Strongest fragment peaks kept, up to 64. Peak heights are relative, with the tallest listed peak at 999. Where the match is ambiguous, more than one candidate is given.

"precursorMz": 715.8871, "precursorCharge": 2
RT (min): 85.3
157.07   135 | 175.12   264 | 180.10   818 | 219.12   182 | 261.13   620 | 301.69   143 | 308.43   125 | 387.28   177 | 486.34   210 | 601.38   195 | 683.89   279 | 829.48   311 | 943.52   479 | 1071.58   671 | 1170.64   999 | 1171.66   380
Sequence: IM(+15.99)VQNIDDVLVR
Estimated probability: 99%
Formula: C61H107N17O20S
Calculated mass: 1429.7599 Da
Intensity explained: 70%
Backbone bonds with an ion: 8 of 11
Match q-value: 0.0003
Precursor neutral mass: 1429.760 Da
Ion assignments:
mz,ion
1170.64,y10
1071.58,y9
261.13,b2
943.52,y8
829.48,y7
683.89,precursor-CH4SO^2
175.12,y1
486.34,y4
601.38,y5
387.28,y3

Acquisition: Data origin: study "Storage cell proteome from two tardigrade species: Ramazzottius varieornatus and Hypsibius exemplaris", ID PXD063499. Organisms in this study: Ramazzottius varieornatus and Hypsibius exemplaris. The sample: material: storage cells; treatment: starved 48 h. Cleavage enzyme: trypsin. Acquired on Orbitrap Exploris 480 with HCD.